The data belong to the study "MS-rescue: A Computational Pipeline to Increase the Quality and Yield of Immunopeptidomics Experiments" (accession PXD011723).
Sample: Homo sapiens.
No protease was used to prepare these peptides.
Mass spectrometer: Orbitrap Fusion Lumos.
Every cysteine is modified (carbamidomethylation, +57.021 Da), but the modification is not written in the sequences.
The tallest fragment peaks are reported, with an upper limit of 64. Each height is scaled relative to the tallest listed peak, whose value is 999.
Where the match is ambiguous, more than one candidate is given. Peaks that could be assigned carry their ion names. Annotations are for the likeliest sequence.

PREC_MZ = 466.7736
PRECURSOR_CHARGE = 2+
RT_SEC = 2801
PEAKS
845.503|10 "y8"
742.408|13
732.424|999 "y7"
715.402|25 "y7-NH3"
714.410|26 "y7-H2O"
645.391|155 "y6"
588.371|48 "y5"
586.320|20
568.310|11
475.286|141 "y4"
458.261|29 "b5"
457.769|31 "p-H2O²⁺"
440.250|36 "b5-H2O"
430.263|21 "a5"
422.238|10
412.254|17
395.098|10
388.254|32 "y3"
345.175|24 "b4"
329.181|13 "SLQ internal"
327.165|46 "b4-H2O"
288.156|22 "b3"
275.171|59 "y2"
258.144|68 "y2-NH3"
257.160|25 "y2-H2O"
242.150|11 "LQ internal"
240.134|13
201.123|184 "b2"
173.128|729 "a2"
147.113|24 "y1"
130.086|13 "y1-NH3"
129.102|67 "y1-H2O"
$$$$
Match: SLSGISLQK 99%
Modified residues: none; Formula: C40H73N11O14; Theoretical neutral mass: 931.5338 Da; Precursor error: -1.3 ppm; Intensity explained: 97%; Backbone bonds with an ion: 8 of 8; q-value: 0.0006